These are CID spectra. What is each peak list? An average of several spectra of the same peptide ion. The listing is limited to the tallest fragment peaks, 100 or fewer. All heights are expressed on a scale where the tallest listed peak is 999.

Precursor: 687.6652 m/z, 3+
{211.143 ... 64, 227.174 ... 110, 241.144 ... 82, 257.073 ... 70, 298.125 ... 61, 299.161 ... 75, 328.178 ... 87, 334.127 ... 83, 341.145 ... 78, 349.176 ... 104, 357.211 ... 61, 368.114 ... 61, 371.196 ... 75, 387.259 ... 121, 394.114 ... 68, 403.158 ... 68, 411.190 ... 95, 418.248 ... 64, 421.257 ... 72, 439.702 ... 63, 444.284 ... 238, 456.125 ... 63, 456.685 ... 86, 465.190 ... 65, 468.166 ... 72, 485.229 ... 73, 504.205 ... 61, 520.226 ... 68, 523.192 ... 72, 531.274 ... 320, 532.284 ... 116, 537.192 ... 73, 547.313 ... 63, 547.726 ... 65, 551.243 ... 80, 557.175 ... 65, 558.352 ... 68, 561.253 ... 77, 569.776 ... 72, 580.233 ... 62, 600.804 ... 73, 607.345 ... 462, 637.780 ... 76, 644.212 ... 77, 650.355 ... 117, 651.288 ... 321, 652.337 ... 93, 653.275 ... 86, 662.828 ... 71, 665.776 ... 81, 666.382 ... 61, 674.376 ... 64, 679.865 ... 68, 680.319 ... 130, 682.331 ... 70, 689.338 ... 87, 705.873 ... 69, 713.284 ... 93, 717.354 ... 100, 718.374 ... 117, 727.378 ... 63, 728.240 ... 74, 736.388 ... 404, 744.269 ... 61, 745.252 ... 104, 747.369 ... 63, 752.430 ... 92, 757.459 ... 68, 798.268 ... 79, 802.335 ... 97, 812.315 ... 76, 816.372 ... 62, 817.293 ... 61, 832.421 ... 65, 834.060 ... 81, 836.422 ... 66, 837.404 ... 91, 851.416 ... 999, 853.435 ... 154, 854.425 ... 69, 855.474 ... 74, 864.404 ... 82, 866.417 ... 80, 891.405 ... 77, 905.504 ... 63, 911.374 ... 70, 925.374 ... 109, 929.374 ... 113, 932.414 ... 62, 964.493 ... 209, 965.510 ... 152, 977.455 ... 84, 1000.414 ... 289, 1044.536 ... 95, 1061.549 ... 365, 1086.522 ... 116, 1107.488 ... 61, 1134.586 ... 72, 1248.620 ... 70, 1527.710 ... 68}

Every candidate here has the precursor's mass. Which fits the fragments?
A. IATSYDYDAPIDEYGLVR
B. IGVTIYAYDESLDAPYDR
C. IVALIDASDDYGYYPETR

Option A. Ion types: b and y; matched: 11 for A, 0 for B and 0 for C.

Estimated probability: 0.99
Interpreted peaks:
* 387.259 = y3
* 444.284 = y4
* 607.345 = y5
* 736.388 = y6
* 851.416 = y7
* 964.493 = y8
* 1061.549 = y9
* 531.274 = y9^2+
* 651.288 = b6
* 929.374 = b8
* 1000.414 = b9
* 718.374 = y6-H2O
* 1044.536 = y9-NH3
* 911.374 = b8-H2O
* 394.114 = internal DYD
* 557.175 = internal YDYD
* 965.510 = y8 isotope